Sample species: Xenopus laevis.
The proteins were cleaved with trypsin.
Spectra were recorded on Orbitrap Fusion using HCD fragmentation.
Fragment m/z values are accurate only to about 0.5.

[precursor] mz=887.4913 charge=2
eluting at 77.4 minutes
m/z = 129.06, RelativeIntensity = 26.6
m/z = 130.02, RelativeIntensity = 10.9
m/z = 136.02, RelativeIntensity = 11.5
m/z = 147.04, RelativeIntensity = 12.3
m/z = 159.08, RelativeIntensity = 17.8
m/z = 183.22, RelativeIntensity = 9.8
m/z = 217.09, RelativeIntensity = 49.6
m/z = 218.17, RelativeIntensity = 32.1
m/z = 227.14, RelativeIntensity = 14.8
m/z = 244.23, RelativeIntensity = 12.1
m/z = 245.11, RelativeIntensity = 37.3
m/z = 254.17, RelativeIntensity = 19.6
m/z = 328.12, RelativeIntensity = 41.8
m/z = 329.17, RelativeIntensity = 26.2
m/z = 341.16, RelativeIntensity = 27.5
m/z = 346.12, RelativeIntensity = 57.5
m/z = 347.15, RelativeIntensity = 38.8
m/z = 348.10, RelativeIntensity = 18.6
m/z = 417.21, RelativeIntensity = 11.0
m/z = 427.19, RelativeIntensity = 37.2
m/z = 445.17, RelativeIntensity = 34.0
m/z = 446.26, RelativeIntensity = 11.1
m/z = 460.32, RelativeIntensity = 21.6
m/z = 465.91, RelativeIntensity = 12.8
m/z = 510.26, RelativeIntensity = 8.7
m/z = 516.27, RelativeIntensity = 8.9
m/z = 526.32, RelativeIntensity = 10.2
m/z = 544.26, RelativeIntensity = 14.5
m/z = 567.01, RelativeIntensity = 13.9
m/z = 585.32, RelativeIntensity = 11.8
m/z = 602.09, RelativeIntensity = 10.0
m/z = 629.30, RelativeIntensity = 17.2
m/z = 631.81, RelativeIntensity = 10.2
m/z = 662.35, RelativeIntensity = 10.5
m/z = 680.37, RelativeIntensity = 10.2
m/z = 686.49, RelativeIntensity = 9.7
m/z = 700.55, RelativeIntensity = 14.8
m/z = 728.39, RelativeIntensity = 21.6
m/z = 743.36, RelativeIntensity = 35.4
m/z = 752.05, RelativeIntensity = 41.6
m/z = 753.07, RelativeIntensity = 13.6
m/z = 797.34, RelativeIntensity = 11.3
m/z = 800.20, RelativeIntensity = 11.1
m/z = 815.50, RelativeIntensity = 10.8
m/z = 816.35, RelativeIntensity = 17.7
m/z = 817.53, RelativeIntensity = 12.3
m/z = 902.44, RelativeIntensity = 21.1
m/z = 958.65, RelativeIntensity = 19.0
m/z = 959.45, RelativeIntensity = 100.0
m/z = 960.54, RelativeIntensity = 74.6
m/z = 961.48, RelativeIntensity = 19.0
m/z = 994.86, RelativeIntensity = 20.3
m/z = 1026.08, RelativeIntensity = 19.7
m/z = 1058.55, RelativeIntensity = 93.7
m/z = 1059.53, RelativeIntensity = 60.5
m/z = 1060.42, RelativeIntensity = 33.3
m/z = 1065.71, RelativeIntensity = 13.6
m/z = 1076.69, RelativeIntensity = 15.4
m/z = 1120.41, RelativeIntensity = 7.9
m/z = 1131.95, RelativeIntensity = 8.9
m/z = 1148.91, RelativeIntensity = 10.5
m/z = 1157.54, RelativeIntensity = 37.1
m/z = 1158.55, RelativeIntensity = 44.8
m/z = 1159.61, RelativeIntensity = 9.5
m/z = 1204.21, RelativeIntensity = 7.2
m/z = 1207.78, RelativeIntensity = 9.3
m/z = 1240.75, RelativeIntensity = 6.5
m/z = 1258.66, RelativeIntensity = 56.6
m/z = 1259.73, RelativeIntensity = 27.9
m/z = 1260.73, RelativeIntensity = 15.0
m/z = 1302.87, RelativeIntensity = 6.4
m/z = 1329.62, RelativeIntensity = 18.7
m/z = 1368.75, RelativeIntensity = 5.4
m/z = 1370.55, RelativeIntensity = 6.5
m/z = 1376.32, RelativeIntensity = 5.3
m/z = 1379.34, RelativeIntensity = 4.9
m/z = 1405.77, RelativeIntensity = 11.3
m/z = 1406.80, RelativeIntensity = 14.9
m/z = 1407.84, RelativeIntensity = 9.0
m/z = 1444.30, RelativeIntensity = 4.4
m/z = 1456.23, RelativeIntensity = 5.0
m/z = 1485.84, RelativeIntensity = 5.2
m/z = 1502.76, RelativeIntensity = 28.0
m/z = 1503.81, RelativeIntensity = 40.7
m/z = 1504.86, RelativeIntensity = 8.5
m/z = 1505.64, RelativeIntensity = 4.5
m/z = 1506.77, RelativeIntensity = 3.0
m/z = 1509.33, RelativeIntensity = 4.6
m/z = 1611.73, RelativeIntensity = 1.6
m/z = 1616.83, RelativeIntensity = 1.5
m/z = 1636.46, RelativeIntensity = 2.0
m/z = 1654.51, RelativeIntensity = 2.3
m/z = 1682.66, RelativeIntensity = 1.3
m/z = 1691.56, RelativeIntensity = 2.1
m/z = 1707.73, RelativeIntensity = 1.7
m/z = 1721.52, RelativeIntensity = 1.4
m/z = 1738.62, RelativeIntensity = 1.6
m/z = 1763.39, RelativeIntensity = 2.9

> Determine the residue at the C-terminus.
Lysine (K).

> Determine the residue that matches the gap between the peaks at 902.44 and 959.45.
The gap amounts to 57.01; the matching residue is glycine (G) at residue mass 57.02.

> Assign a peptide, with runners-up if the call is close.
ASIPFTVVGSNQLIEAK (prob. 0.99)

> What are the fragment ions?
| m/z | ion |
|---|---|
| 129.06 | y1-H2O |
| 147.04 | y1 |
| 159.08 | b2 |
| 244.23 | a3 |
| 254.17 | b3-H2O |
| 341.16 | a4 |
| 460.32 | y4 |
| 516.27 | b5 |
| 752.05 | y14++ |
| 797.34 | b8-H2O or y7-H2O |
| 815.50 | y7 or b8 |
| 902.44 | y8 |
| 959.45 | y9 |
| 960.54 | y9 13C |
| 1058.55 | y10 |
| 1059.53 | y10 13C |
| 1157.54 | y11 |
| 1240.75 | y12-H2O |
| 1258.66 | y12 |
| 1259.73 | y12 13C |
| 1405.77 | y13 |
| 1485.84 | y14-NH3 |
| 1502.76 | y14 |

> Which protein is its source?
Septin-2A (sept2-a, Q9DE33), residues 232 to 248 (not unique: other genes encoding it, 3).

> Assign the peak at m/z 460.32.
Peak m/z 460.32 -> y4: the last 4 residues (IEAK), charge 1+.

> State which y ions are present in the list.
y1, y4, y8, y9, y10, y11, y12, y13 and y14.